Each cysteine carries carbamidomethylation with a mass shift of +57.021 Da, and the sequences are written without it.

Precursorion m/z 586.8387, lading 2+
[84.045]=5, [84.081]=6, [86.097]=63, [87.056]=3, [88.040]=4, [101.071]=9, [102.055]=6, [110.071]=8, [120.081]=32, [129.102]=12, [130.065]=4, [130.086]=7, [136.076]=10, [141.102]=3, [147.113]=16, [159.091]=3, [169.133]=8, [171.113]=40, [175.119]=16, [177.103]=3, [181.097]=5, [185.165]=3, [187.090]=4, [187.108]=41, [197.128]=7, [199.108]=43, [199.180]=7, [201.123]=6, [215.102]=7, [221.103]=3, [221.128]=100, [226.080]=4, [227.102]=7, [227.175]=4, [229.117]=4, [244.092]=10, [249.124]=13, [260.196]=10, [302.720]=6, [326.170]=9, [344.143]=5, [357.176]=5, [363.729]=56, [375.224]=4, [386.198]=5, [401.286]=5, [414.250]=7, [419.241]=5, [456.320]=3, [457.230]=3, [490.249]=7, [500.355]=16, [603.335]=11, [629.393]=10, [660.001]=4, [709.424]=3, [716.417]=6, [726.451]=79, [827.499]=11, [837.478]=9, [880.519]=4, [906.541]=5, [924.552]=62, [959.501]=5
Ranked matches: {"TFPTPEVLLR": 0.99}
Molecular formula: C55H89N13O15
Precursor mass error: +2.3 ppm
Matched intensity: 70%
Bonds covered: 7 of 9
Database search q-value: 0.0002
From protein: Cleft lip and palate transmembrane protein 1 homolog (C36B7.6, Q966P8)
Species: Caenorhabditis elegans
Observed mass: 1171.663 Da
Residues the ladder does not order: T1-F2
Peak labels: imm. E-H2O (84.045); imm. L/I (86.097); imm. E (102.055); imm. F (120.081); int PT-CO (171.113); y1 (175.119); int PT-H2O (181.097); int PT (199.108); int LL-CO (199.180); int EV-CO (201.123); a2 (221.128); int PE (227.102); int LL (227.175); int EV (229.117); b2 (249.124); int PEV (326.170); y6²⁺ (363.729); y3 (401.286); y7²⁺ (414.250); y4 (500.355); y5 (629.393); y6-NH3 (709.424); y6 (726.451); y7 (827.499); y8-H2O (906.541); y8 (924.552)
Probable co-eluting peptide: DVNEILDDLK, charge 2, m/z 587.31; its peaks: y1 (147.113); b2 (215.102); y2 (260.196); y3 (375.224); y4 (490.249); y5 (603.335); y6 (716.417); y8 (959.501)

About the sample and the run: The study covers Caenorhabditis elegans and Homo sapiens. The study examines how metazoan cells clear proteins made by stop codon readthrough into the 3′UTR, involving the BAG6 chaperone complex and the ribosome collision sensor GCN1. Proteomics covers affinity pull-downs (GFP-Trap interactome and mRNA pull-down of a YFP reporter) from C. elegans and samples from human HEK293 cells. Digestion of the proteins employed trypsin. The instrument was Q Exactive HF, and the fragmentation method was HCD.